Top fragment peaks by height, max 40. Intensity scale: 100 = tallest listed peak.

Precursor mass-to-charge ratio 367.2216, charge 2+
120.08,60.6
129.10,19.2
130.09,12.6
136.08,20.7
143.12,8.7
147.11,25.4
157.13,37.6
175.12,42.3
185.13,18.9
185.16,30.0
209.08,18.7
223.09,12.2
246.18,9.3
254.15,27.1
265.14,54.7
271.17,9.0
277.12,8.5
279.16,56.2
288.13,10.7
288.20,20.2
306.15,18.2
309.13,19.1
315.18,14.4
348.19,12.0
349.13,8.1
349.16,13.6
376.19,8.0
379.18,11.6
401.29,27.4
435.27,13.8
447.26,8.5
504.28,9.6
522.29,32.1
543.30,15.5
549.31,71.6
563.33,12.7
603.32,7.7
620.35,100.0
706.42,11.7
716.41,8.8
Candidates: unknown
Precursor neutral mass: 732.429 Da

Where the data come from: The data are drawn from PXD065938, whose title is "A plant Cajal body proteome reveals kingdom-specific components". The sample under study is from Nicotiana benthamiana. Sample details: material: leaf nuclear fractions and isolated Cajal bodies; extract: fluorescence-activated sorted nuclei and particles, crosslink reversed; method: label-free, Orbitrap Exploris 480, top20 HCD; pooled peak list. Digestion protease: trypsin. The software merged each recognised isotope cluster into one peak at charge 1.